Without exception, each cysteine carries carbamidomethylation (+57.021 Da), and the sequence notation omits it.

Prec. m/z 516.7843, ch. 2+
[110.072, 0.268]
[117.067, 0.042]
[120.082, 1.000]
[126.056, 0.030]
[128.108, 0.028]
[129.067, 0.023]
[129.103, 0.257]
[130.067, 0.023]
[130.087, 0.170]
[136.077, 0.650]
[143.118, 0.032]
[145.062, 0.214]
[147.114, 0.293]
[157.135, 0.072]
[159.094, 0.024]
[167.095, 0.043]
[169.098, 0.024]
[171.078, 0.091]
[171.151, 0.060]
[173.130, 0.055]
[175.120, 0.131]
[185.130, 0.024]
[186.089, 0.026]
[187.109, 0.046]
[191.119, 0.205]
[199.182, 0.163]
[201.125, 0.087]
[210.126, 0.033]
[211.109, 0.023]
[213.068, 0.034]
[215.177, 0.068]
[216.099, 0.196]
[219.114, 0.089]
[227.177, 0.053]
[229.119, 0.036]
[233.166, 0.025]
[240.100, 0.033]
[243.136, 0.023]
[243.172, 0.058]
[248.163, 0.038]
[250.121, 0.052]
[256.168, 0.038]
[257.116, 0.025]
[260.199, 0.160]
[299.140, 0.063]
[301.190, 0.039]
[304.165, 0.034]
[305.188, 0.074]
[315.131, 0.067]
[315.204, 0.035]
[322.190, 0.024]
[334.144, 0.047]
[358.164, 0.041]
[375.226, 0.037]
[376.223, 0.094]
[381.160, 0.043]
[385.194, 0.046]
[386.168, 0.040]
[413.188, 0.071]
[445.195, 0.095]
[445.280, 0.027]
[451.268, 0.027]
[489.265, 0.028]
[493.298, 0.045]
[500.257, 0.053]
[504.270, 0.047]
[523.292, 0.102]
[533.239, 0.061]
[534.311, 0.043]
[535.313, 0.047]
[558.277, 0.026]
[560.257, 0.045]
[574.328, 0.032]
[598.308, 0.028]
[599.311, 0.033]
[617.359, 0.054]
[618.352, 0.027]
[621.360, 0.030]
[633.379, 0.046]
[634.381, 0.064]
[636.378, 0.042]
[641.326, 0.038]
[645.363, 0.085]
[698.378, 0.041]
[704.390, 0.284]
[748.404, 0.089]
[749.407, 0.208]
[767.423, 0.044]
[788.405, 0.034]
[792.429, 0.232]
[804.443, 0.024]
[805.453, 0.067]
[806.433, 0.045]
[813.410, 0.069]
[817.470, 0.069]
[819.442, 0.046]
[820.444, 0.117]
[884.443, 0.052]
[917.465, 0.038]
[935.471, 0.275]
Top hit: SGAISIEDIK
Certainty: very high
Theoretical neutral mass: 1031.5499 Da; Explained intensity: 22%; Backbone bonds with an ion: 8 of 9; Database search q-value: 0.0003; Protein: Chorion peroxidase (Bm-pxt, A0A348B065); Organism: Bombyx mori; Residues whose order the peaks leave open: S1-G2
Assignments:
mz,ion
147.11,y1
704.39,y6
129.10,y1-H2O
145.06,b2
216.10,b3
130.09,y1-NH3
260.20,y2
817.47,y7
243.17,y2-NH3
617.36,y5
504.27,y4
117.07,a2
375.23,y3

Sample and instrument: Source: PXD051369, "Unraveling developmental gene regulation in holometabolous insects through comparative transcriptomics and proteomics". Organism(s): Bombyx mori. Sample conditions: material: whole animal; time: egg, freshly laid (white); stage: egg. The digesting enzyme was trypsin. Fragment spectra were generated by HCD and measured on Orbitrap Exploris 480.